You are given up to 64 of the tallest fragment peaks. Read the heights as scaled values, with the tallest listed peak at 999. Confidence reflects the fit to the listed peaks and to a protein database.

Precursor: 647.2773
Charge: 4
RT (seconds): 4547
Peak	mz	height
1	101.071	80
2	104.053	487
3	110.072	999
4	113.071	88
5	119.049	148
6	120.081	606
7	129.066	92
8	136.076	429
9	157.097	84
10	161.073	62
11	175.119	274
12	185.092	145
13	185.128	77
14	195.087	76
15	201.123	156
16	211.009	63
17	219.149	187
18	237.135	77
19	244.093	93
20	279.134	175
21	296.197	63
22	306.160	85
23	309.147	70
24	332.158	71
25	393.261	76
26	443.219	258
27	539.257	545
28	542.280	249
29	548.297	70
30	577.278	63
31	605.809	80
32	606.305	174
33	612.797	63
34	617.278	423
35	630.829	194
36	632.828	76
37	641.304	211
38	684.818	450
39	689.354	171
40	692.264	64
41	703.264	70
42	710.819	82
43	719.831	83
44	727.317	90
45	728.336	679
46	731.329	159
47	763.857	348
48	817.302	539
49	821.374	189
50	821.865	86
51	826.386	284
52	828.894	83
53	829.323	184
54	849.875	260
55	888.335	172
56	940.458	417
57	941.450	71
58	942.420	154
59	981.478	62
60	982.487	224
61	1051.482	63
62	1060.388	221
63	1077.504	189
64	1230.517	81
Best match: (carb)-GMGGHGYGGAGDASSGFHGGHFVHMR
Reliability: confident
Formula: C109H152N38O33S2; Calculated mass: 2585.0825 Da; Matched intensity: 68%; Bonds covered: 16 of 25; Precursor neutral mass: 2585.080 Da
Peak annotations: 175.12: y1, 306.16: y2, 443.22: y3, 542.28: y4, 689.35: y5, 940.46: y8, 1077.50: y9, 539.26: y9++, 612.80: y10++, 641.30: y11++, 684.82: y12++, 728.34: y13++, 763.86: y14++, 821.37: y15++, 849.88: y16++, 942.42: y19++, 703.26: b7, 817.30: b9, 888.34: b10, 1060.39: b12, 719.83: y13-NH3++, 101.07: int GA-CO, 129.07: int GA, 195.09: int GH, 237.14: int VH, 244.09: int AGD, 104.05: imm M, 110.07: imm H, 120.08: imm F, 136.08: imm Y

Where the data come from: The analysed material came from Homo sapiens. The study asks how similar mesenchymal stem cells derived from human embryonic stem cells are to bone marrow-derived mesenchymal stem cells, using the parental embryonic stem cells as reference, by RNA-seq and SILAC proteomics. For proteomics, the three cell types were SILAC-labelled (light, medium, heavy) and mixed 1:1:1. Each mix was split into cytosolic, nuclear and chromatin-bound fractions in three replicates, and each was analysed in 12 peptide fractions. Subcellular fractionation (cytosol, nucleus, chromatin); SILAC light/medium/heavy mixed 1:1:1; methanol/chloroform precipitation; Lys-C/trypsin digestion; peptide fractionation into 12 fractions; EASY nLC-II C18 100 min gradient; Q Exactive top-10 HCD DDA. Conditions of this sample: material: cultured cells; method: SILAC triplex (light, medium, heavy), Q Exactive HCD DDA; mixed cell types: embryonic stem cells, embryonic stem cell-derived MSC, bone marrow-derived MSC; extract: chromatin-bound protein fraction; fraction: 8. Digestion: trypsin. The peptide ions were fragmented by HCD.